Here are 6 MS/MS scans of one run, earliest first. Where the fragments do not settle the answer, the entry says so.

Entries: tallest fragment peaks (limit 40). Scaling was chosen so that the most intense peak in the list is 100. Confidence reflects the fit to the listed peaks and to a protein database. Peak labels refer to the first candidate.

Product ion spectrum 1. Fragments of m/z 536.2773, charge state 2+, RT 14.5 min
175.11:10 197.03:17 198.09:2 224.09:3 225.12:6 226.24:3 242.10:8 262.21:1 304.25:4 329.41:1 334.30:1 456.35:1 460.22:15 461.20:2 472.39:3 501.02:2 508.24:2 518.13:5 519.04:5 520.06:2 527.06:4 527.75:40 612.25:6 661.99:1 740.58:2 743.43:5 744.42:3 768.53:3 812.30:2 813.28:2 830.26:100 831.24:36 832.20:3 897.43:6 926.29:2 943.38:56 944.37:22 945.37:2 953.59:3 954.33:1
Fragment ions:
- 175.11: y1
- 304.25: y2
- 460.22: y4
- 743.43: y7
- 830.26: y8
- 943.38: y9
- 472.39: y9^2
- 242.10: b2
- 612.25: b6
- 768.53: b8
- 897.43: b9
- 813.28: y8-NH3
- 224.09: b2-H2O
- 225.12: b2-NH3
- 461.20: y4+i
- 744.42: y7+i
- 831.24: y8+i
- 944.37: y9+i
Sequences that fit:
- KISN[-17.0265]GEGVER [0.70]

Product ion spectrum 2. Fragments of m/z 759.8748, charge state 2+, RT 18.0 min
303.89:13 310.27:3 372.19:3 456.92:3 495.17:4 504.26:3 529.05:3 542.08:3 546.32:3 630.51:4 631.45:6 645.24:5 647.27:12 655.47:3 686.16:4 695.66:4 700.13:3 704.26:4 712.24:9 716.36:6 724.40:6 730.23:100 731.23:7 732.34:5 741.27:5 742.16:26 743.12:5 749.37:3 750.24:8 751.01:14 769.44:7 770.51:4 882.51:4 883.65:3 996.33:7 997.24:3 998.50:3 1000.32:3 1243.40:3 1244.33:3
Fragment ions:
- 712.24: y6
- 769.44: y7
- 882.51: y8
- 996.33: y9
- 749.37: b7
- 1000.32: b10
- 504.26: b5-H2O
- 750.24: parent-H2O^2
- 770.51: y7+i
- 883.65: y8+i
- 997.24: y9+i
Sequences that fit:
- AGETYNIGGHNEKK selected as M+1 [0.99]
Formula: C64H100N20O23; Monoisotopic mass: 1516.7270 Da

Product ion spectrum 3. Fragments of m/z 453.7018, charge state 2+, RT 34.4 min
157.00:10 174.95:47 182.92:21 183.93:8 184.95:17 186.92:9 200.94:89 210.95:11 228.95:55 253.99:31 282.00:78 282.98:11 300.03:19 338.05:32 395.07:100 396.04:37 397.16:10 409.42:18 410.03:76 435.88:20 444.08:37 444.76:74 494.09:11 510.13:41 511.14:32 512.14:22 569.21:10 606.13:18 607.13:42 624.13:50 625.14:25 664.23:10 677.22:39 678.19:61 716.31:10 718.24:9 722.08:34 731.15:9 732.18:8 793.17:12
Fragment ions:
- 174.95: y1
- 338.05: y2
- 395.07: y3
- 510.13: y4
- 607.13: y5
- 678.19: y6
- 228.95: b2
- 300.03: b3
- 512.14: b5
- 569.21: b6
- 732.18: b7
- 157.00: y1-H2O
- 210.95: b2-H2O
- 282.00: b3-H2O
- 494.09: b5-H2O
- 200.94: a2
- 444.76: parent-H2O^2
- 396.04: y3+i
Sequences that fit:
- DLAN[-17.0265]DGYR [0.75]

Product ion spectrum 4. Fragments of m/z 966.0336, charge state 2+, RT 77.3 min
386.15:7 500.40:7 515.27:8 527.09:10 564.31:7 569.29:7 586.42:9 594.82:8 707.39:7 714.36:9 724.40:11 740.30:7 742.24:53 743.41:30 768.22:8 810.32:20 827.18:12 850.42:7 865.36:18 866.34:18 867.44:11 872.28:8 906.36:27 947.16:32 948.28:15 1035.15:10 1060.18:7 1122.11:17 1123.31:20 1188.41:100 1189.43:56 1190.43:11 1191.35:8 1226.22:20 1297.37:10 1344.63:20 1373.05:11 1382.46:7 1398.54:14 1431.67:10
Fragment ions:
- 564.31: y5
- 1188.41: y12
- 594.82: y12^2
- 1344.63: y14
- 1431.67: y15
- 586.42: b6
- 742.24: b8
- 707.39: y15-H2O^2
- 569.29: b6-NH3
- 724.40: b8-H2O
- 714.36: a8
- 743.41: b8+i
- 1189.43: y12+i
Sequences that fit:
- KSVALSGVPAGNTALC[+57.0215]TVGK selected as M+1 [0.90]
Formula: C82H144N24O27S; Monoisotopic mass: 1929.0353 Da

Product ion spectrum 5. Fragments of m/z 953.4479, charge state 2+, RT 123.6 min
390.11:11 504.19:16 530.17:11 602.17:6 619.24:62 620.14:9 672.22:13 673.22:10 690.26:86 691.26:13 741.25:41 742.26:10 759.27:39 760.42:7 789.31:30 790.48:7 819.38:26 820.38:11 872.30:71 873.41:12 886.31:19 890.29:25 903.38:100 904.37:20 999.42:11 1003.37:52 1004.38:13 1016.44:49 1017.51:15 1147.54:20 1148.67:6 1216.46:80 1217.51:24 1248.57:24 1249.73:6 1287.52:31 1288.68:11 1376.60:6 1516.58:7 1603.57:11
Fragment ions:
- 390.11: y4
- 504.19: y5
- 619.24: y6
- 690.26: y7
- 789.31: y8
- 903.38: y9
- 1016.44: y10
- 1147.54: y11
- 1248.57: y12
- 1376.60: y13
- 530.17: b4
- 759.27: b6
- 890.29: b7
- 1003.37: b8
- 1216.46: b10
- 1287.52: b11
- 1516.58: b13
- 1603.57: b14
- 602.17: y6-NH3
- 672.22: y7-H2O
- 886.31: y9-NH3
- 999.42: y10-NH3
- 741.25: b6-H2O
- 872.30: b7-H2O
- 620.14: y6+i
- 691.26: y7+i
- 760.42: b6+i
- 790.48: y8+i
- 873.41: b7-H2O+i
- 904.37: y9+i
- 1004.38: b8+i
- 1017.51: y10+i
- 1148.67: y11+i
- 1217.51: b10+i
- 1249.73: y12+i
- 1288.68: b11+i
Sequences that fit:
- [+27.9949]-MIQEQTMLNVADNSGAR [0.90]
Formula: C76H128N24O29S2; Monoisotopic mass: 1904.8720 Da; Error: +4.8 ppm

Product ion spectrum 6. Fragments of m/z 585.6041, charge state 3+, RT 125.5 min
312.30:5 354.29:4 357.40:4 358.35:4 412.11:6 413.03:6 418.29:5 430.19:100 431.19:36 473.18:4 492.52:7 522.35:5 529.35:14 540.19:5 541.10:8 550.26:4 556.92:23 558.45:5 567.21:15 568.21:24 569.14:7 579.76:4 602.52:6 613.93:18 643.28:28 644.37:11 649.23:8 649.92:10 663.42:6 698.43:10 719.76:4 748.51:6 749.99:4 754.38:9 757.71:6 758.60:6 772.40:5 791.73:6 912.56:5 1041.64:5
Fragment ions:
- 529.35: y5
- 643.28: y6
- 772.40: y7
- 1041.64: y10
- 556.92: b11^2
- 613.93: b12^2
- 754.38: y7-H2O
- 719.76: y13-H2O^2
- 430.19: y4 or b5
- 644.37: y6+i
Sequences that fit:
- AGLGMMDGVLENVPSAR with a calcium ion in place of two protons (+37.947 Da); the site is not settled [0.40]

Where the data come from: Biological source: Escherichia coli. Sample details: material: cells. Proteins were digested with trypsin. Instrument = LTQ Orbitrap Elite; fragmentation = CID. The fragment scans are low resolution (about ±0.5 m/z).